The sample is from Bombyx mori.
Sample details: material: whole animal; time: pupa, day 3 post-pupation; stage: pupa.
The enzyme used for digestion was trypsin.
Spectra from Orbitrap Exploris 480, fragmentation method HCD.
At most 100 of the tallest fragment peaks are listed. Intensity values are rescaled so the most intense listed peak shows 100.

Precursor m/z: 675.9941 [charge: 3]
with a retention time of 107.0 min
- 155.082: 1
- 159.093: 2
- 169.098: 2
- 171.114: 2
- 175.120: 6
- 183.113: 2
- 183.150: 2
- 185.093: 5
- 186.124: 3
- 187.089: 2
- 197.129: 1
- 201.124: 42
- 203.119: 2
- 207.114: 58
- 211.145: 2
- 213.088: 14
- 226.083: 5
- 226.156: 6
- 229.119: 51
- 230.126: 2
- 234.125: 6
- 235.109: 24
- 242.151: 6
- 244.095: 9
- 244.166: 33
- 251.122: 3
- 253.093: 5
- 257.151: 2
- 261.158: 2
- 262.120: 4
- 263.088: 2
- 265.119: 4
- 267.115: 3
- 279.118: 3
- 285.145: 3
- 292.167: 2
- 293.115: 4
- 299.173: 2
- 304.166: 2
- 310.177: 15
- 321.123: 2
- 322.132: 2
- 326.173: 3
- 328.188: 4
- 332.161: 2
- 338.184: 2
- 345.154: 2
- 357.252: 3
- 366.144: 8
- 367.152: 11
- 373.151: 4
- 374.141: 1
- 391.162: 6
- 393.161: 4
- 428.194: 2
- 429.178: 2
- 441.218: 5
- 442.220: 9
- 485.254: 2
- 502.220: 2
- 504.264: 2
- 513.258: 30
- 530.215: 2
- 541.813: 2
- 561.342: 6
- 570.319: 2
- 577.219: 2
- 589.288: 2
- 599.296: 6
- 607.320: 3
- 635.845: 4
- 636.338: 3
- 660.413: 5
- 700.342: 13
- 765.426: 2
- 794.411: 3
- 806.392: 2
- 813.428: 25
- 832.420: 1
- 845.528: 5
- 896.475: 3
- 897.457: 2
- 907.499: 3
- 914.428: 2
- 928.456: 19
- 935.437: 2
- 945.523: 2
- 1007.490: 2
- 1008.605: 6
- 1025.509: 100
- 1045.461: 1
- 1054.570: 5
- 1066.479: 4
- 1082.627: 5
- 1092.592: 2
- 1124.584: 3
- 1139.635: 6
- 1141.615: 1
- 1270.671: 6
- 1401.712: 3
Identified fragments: 244.17 (y2 +PK) | 357.25 (y3 +L) | 561.34 (y5 +GF) | 660.41 (y6 +V) | 845.53 (y7 +K[Carbamidomethyl]) | 1008.61 (y8 +Y) | 1139.64 (y9 +M) | 570.32 (y9^2+) | 1270.67 (y10 +M) | 635.85 (y10^2+) | 1401.71 (y11 +M) | 235.11 (b2 +AY) | 226.16 (y2-H2O) | 207.11 (a2) | 304.17 (int. VGF) | 373.15 (int. ENF-H2O) | 391.16 (int. ENF) | 393.16 (int. NFM)
Match: AYENFMMMYK[Carbamidomethyl]VGFLPK
Probability: 90%
PTMs: carbamidomethylation on K10
Chemical formula: C95H140N20O23S3
Calculated monoisotopic mass: 2024.9562 Da
Matched intensity: 26%
Bond coverage: 10 of 15
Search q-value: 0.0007